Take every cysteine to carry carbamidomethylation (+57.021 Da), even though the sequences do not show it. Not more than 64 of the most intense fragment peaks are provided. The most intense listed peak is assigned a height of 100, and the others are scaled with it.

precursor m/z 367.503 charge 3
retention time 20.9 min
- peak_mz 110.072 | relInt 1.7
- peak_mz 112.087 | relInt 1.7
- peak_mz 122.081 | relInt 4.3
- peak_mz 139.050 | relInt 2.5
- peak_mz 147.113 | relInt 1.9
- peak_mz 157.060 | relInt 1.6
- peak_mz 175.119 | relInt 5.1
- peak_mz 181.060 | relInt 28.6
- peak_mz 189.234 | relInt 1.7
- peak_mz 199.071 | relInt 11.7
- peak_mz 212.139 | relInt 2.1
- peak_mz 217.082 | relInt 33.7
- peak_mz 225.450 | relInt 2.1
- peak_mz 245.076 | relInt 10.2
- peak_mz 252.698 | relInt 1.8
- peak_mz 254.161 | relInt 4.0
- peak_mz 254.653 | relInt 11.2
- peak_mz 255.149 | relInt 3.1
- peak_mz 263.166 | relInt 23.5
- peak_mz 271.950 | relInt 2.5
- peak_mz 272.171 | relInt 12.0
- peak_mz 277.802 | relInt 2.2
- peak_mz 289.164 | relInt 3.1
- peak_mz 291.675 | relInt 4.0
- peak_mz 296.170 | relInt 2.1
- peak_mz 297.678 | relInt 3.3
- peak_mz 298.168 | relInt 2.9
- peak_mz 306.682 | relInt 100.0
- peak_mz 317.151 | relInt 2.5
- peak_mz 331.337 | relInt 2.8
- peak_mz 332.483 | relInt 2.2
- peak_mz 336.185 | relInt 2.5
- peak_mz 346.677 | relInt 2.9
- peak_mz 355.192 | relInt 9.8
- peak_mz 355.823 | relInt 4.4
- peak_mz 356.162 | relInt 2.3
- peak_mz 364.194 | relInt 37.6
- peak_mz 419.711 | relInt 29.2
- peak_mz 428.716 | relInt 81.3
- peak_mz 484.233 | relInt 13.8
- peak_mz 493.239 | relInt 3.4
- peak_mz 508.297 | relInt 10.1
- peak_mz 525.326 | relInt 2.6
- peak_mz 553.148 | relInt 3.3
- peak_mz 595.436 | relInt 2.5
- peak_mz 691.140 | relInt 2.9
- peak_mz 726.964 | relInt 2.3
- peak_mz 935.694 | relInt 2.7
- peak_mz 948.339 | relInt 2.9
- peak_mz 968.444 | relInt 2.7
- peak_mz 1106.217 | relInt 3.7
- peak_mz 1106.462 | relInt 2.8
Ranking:
1. DEEDSPRPR: almost certain, 99%
Monoisotopic mass: 1099.4894 Da
Intensity explained: 77%
Bonds covered: 7 of 8
Observed mass: 1099.487 Da
Order not fixed by the main ion series: P6-R7
Interpreted peaks: 175.119 y1, 272.171 y2, 525.326 y4, 263.166 y4 2+, 306.682 y5 2+, 364.194 y6 2+, 428.716 y7 2+, 493.239 y8 2+, 245.076 b2, 254.161 y2-H2O, 508.297 y4-NH3, 254.653 y4-NH3 2+, 297.678 y5-H2O 2+, 298.168 y5-NH3 2+, 355.192 y6-H2O 2+, 419.711 y7-H2O 2+, 968.444 y8-NH3, 484.233 y8-H2O 2+, 217.082 a2, 112.087 imm R-NH3

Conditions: Species: Homo sapiens. Peptides were generated by digestion with trypsin. MS/MS fragmentation: HCD.